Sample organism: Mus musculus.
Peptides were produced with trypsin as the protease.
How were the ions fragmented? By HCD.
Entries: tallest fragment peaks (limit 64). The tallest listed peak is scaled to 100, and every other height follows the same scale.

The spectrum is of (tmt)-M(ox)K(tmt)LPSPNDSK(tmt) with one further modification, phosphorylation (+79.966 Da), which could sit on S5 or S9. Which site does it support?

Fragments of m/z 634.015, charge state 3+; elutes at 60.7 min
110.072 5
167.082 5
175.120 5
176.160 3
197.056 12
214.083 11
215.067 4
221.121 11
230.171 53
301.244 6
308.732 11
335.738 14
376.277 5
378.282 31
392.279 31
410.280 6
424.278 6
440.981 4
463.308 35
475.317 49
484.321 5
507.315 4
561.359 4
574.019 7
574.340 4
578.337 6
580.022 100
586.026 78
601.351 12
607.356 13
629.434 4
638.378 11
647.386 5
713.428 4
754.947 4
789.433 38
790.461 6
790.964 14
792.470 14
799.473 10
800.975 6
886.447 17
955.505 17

The modification lies on S5, hence (tmt)-M(ox)K(tmt)LPS(ph)PNDSK(tmt). Ion(s) y2+ at 463.308, y3+ at 578.337 and y5+ at 789.433: match for S5, no match for S9.

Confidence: 0.99
What each peak is: {"230.171": "cleaved tag", "789.433": "y5+", "463.308": "y2+", "955.505": "y7-H3PO4+", "601.351": "parent-H3PO4+++", "578.337": "y3+", "424.278": "b3++", "376.277": "y1+", "713.428": "y9-H3PO4++", "507.315": "b5-H3PO4++"}